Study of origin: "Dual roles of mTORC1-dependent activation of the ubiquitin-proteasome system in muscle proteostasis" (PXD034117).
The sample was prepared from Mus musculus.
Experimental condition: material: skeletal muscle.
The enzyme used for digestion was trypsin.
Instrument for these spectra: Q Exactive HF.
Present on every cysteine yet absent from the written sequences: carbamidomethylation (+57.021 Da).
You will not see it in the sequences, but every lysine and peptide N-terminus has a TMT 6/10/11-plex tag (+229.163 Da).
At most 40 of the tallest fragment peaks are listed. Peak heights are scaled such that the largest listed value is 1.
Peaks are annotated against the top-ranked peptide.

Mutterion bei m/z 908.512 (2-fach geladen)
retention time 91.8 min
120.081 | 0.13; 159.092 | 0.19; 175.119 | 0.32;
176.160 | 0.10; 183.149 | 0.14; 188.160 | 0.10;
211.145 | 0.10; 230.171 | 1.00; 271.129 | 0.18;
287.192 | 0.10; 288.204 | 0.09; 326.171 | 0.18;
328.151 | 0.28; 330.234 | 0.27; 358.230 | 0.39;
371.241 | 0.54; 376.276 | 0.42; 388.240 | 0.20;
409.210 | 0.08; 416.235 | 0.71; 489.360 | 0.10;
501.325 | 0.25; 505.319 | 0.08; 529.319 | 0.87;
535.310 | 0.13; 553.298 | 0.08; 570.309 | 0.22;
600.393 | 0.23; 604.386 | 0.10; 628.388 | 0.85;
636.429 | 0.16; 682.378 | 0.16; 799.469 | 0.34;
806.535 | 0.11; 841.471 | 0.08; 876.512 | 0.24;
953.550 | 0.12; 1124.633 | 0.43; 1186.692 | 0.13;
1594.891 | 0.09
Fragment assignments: y1 = 175.119 | cleaved tag = 230.171 | b1 = 287.192 | y2 = 288.204 | int(PLD) = 326.171 | y3-CH4SO = 371.241 | a2 = 388.240 | b2 = 416.235 | a3 = 501.325 | b3 = 529.319 | a4 = 600.393 | b4 = 628.388 | y7-CH4SO = 799.469 | parent-CH4SO(2+) = 876.512 | b7 = 953.550 | y10-CH4SO = 1124.633
Possible identities:
#1 GELVPLDTVLDM(ox)LR (0.99)
Modified residues: oxidation on M12; Molecular formula: C77[13C]4H139N18[15N]O25S; Calculated monoisotopic mass: 1815.0015 Da; Source protein: Adenylate kinase isoenzyme 1 (Ak1, Q9R0Y5); Observed mass: 1815.009 Da